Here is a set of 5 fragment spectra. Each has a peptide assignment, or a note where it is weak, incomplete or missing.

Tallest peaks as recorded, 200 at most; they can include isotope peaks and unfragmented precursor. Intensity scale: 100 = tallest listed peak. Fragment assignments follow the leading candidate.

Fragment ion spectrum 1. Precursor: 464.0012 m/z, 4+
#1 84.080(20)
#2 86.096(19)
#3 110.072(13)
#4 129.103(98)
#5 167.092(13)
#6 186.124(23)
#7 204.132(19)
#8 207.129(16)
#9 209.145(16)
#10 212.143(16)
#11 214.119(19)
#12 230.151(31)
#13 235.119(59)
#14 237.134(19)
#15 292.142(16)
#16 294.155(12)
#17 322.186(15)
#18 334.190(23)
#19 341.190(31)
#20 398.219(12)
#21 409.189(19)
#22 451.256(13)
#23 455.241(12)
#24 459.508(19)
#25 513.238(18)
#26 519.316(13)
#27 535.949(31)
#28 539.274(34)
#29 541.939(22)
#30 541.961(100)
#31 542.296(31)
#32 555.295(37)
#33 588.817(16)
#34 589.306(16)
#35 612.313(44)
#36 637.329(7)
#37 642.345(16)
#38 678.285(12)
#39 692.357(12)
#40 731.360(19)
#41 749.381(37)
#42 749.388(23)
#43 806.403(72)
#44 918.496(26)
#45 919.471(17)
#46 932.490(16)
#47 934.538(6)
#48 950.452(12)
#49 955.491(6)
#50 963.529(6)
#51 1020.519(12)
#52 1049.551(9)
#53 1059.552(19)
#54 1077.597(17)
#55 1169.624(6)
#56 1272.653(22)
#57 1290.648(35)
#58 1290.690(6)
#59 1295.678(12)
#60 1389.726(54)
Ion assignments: 129.103 -> y1-H2O, 806.403 -> y7, 1389.726 -> y13, 612.313 -> y5, 749.381 -> y6, 1290.648 -> y12, 539.274 -> y10(2+), 230.151 -> b2, 186.124 -> y2-H2O, 334.190 -> int(PHV), 541.939 -> y15(3+), 1272.653 -> y12-H2O, 84.080 -> immonium K-NH3, 86.096 -> immonium L/I, 204.132 -> y2, 731.360 -> y6-H2O, 1059.552 -> y10-H2O, 513.238 -> y4, 919.471 -> y8, 212.143 -> b2-H2O, 588.817 -> y11(2+), 110.072 -> immonium H, 1020.519 -> y9, 294.155 -> int(GHV), 398.219 -> y3, 637.329 -> y12-NH3(2+)
Peptide: TKPHVNVGTIGHVDH(+57.02)GK, 60%; or TKPHVNVGTIGHVD(+57.02)HGK, 10%; or other, 30%
Localization is not certain.
Observed mass: 1851.976 Da

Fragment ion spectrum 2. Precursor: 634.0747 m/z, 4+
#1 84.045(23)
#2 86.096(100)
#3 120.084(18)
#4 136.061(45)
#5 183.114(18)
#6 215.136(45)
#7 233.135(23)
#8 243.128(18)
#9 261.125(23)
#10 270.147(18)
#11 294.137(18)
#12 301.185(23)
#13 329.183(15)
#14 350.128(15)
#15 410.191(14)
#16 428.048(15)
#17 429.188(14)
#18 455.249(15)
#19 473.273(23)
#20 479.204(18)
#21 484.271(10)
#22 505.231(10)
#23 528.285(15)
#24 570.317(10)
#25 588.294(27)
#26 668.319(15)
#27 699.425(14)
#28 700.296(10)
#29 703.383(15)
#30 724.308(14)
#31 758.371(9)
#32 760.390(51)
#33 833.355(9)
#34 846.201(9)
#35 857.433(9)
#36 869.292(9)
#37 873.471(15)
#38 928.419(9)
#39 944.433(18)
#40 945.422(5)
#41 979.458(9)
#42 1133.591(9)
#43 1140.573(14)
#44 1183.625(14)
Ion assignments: 86.096 -> immonium L/I, 760.390 -> y8, 215.136 -> a2, 588.294 -> y6, 84.045 -> immonium E-H2O, 301.185 -> y3, 473.273 -> y5, 873.471 -> y9, 857.433 -> b8, 1133.591 -> y11
Peptide: IELSSAQQTDVNLPYITADATGPK at M+1, 45%; or IELSSAQQTDVN(+0.98)LPYITADATGPK, 40%; or other, 15%
The 1 Da shift has two readings: isotope or deamidation.
Protein's organism: Escherichia coli
Observed mass: 2532.270 Da (M+1 peak)

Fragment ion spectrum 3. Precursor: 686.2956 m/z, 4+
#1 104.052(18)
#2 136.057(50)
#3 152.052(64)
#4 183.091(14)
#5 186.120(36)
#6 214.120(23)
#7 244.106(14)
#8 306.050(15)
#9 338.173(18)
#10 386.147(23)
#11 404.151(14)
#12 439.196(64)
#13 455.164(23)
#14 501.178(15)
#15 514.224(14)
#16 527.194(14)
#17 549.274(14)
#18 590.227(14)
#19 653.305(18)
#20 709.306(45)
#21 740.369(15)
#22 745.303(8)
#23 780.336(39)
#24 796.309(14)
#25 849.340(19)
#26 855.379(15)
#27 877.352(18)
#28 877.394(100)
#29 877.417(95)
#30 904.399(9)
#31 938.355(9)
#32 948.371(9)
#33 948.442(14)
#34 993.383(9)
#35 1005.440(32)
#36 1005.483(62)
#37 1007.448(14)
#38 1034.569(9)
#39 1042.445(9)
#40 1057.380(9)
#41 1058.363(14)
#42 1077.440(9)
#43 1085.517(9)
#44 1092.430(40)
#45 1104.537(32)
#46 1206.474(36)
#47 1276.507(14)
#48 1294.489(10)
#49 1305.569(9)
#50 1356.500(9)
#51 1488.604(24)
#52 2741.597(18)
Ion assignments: 877.394 -> y8, 439.196 -> y8(2+), 709.306 -> y6, 1092.430 -> b10, 780.336 -> y7, 1206.474 -> b11, 1005.440 -> y10, 1104.537 -> y11, 1488.604 -> b15-H2O, 214.120 -> b2, 104.052 -> immonium M, 501.178 -> int(PAC(+57.02)GD), 948.442 -> y9, 549.274 -> y5, 1305.569 -> y26-NH3(2+)
Peptide: NVGSFDNNDENVGSGMVGAPAC(+57.02)GDVMK at M+1, 30%; or NVGSFDNN(+0.98)DENVGSGMVGAPAC(+57.02)GDVMK, 30%; or NVGSFDN(+0.98)NDENVGSGMVGAPAC(+57.02)GDVMK, 20%; or NVGSFDNNDEN(+0.98)VGSGMVGAPAC(+57.02)GDVMK, 10%
The 1 Da shift has two readings: isotope or deamidation.
Protein's organism: Escherichia coli
Observed mass: 2741.153 Da (M+1 peak)

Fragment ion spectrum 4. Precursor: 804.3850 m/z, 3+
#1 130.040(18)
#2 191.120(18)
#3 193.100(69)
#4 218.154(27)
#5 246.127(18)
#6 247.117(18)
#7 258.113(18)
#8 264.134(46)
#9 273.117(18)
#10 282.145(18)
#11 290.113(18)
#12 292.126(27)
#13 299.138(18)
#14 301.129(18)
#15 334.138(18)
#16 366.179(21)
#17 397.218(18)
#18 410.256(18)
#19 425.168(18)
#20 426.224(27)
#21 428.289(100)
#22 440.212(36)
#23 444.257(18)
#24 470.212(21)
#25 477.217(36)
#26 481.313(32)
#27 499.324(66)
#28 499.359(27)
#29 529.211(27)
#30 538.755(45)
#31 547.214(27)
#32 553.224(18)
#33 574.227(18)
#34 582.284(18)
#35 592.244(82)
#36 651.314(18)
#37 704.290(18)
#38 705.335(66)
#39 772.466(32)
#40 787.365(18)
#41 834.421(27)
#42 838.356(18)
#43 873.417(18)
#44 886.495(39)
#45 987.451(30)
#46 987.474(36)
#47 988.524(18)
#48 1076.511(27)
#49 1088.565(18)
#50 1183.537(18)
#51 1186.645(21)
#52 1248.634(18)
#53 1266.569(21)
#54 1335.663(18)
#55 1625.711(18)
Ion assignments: 428.289 -> y4, 592.244 -> b5, 193.100 -> a1, 705.335 -> b6, 499.324 -> y5, 264.134 -> a2, 886.495 -> y8, 477.217 -> b4, 987.451 -> b9-H2O, 218.154 -> y2, 292.126 -> b2, 1076.511 -> b10, 1088.565 -> y10, 574.227 -> b5-H2O, 787.365 -> b7-NH3, 873.417 -> b8-H2O, 1248.634 -> y11, 1335.663 -> y12
Peptide: (+57.02)-YAGQDIVSNASC(+57.02)TTNC(+57.02)LAPLAK, 35%; or other, 65%
Observed mass: 2410.133 Da

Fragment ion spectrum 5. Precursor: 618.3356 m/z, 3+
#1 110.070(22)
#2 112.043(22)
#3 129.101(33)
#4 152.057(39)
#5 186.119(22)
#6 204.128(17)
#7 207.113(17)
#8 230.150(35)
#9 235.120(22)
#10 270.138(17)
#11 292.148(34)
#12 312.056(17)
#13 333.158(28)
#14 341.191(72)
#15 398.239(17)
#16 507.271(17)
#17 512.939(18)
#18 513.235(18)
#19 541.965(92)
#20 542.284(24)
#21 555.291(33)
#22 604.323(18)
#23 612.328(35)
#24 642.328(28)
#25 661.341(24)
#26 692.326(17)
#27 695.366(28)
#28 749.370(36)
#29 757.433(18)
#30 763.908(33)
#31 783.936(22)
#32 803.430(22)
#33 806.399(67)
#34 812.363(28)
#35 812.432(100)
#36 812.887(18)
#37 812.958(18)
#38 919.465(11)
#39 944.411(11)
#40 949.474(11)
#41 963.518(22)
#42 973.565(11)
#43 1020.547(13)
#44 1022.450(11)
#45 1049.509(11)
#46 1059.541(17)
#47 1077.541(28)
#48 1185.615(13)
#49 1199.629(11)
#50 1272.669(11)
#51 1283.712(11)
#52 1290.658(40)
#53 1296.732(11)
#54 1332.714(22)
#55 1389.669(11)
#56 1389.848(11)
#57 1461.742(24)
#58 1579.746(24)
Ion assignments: 812.432 -> y15(2+), 341.191 -> y3, 806.399 -> y7, 1290.658 -> y12, 749.370 -> y6, 230.150 -> b2, 612.328 -> p-H2O(3+), 763.908 -> y14(2+), 129.101 -> y1-H2O, 555.291 -> y5, 695.366 -> y13(2+), 1077.541 -> y10, 110.070 -> immonium H, 235.120 -> int(PH), 803.430 -> y15-H2O(2+), 604.323 -> int(PHVNVG), 1059.541 -> y10-H2O, 1272.669 -> y12-H2O, 919.465 -> y8
Peptide: TKPHVNVGTIGH(+57.02)VDHGK, 70%; or other, 30%
Observed mass: 1851.985 Da

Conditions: In terms of species, the sample is from Escherichia coli. Bacterial proteins digested, phosphopeptides enriched with an optimised protocol, analysed by LC-MS/MS on a TripleTOF 5600. The proteins had been digested by trypsin. Acquisition was done on TripleTOF 5600.